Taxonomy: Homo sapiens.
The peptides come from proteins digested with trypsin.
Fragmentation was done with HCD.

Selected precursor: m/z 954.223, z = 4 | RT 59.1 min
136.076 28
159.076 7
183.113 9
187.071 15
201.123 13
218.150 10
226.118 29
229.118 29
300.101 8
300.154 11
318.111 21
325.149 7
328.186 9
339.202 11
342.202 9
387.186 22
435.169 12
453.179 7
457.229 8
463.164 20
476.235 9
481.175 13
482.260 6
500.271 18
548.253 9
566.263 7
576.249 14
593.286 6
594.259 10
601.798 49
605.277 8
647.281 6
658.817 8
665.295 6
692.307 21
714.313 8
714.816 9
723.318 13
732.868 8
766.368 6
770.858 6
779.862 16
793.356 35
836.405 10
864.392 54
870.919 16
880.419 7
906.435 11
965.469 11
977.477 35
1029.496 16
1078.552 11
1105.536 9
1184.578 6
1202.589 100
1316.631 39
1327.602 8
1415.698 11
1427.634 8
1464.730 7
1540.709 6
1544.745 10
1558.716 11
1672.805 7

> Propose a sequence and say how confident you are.
EGMYIAEEIHNTGLLSALDLVEVNPQLATSEEEAK
P(correct): 99%

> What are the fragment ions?
136.08 (immonium Y), 159.08 (a2), 187.07 (b2), 201.12 (y2-17), 218.15 (y2), 226.12 (internal-PQ), 229.12 (internal-LD), 300.10 (b3-18), 300.15 (internal-ALD), 318.11 (b3), 328.19 (internal-DLV), 339.20 (internal-PQL), 342.20 (internal-LDL), 387.19 (internal-SALD), 453.18 (a4), 457.23 (internal-DLVE), 463.16 (b4-18), 476.24 (y4), 481.18 (b4), 566.26 (a5), 576.25 (b5-18), 593.29 (y11-17^2+), 594.26 (b5), 601.80 (y11^2+), 605.28 (y5), 647.28 (b6-18), 658.82 (y12^2+), 665.30 (b6), 692.31 (y6), 714.31 (b13-18^2+), 714.82 (b13-18^2+ iso1), 723.32 (b13^2+), 770.86 (b14-18^2+), 779.86 (b14^2+), 793.36 (y7), 836.41 (b15^2+), 864.39 (y8), 870.92 (b16-18^2+), 906.44 (b17-18^2+), 977.48 (y9), 1029.50 (b19^2+), 1105.54 (y10), 1184.58 (y11-18), 1202.59 (y11), 1316.63 (y12), 1415.70 (y13), 1427.63 (b13-18), 1540.71 (b14-18), 1544.75 (y14), 1558.72 (b14)

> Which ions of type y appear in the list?
y2, y4, y5, y6, y7, y8, y9, y10, y11, y12, y13 and y14.